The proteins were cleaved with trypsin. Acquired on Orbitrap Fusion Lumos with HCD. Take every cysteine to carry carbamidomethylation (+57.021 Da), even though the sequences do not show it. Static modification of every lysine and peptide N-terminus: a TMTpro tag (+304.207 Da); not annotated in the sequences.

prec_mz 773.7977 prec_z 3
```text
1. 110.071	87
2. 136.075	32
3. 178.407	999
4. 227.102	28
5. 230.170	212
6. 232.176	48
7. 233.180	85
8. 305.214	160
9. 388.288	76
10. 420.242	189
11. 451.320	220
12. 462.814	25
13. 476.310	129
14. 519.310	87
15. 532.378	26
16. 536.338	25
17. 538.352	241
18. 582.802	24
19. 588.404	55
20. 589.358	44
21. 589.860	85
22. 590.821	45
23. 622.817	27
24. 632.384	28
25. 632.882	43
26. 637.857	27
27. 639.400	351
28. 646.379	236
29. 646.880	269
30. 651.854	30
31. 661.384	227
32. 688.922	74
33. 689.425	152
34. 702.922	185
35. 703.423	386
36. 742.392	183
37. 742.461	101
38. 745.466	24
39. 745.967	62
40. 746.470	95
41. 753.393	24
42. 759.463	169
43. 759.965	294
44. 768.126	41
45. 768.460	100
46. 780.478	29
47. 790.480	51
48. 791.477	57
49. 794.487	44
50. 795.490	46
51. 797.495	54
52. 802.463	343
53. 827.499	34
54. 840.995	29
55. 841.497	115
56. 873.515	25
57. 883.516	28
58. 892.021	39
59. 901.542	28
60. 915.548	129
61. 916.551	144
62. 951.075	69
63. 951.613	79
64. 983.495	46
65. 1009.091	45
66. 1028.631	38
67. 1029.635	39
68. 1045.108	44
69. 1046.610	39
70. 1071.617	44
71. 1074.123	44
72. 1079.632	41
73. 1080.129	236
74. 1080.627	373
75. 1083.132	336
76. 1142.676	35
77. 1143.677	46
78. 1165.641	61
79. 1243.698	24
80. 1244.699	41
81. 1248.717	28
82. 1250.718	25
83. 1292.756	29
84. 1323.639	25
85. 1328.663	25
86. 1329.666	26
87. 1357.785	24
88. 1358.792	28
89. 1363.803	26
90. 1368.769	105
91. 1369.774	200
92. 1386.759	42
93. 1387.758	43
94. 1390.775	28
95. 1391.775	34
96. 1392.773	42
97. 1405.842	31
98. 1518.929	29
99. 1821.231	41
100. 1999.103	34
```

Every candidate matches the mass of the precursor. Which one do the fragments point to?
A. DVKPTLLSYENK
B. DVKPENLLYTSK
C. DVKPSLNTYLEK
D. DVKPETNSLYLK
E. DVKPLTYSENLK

B, sequence DVKPENLLYTSK.

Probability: 99%
Peak assignments: immonium Y (136.08) | whole tag (305.21) | b1 (420.24) | y1 (451.32) | b3(2+) (476.31) | b2 (519.31) | y2 (538.35) | b5(2+) (589.36) | y3 (639.40) | b6(2+) (646.38) | b6(2+) iso1 (646.88) | b7(2+) (702.92) | b8(2+) (759.46) | b8(2+) iso1 (759.97) | parent-17(3+) (768.13) | parent-17(3+) iso1 (768.46) | y4 (802.46) | b9(2+) (841.00) | y5 (915.55) | y5 iso1 (916.55) | b3 (951.61) | y6 (1028.63) | y6 iso1 (1029.64) | y7 (1142.68) | y7 iso1 (1143.68) | y9 (1368.77)